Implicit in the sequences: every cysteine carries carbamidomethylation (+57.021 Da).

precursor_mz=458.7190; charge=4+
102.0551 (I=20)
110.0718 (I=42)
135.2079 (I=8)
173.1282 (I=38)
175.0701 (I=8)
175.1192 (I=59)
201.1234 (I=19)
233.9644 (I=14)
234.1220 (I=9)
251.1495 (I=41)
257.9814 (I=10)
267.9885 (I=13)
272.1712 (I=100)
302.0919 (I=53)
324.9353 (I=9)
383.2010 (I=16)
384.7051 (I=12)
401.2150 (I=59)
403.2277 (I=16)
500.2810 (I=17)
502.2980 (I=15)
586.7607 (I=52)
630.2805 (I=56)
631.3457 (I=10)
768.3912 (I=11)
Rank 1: LHSELHAEDGNEVEPR (highly likely, 90%)
Molecular formula: C76H118N24O29
Theoretical neutral mass: 1830.8497 Da
Intensity explained: 50%
Bonds covered: 5 of 15
Stretches of unproven order: L1-H2, S3-E12
Peak identities:
| m/z | ion |
|---|---|
| 102.0551 | E immonium |
| 110.0718 | H immonium |
| 175.1192 | y1 |
| 251.1495 | b2 |
| 272.1712 | y2 |
| 383.2010 | y3-H2O |
| 401.2150 | y3 |
| 500.2810 | y4 |

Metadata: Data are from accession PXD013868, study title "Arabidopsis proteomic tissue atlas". Source species: Arabidopsis thaliana. Conditions of this sample: strain: Columbia-0; genotype: wild type. Digestion was done with trypsin. Which instrument and fragmentation? Q Exactive HF and HCD.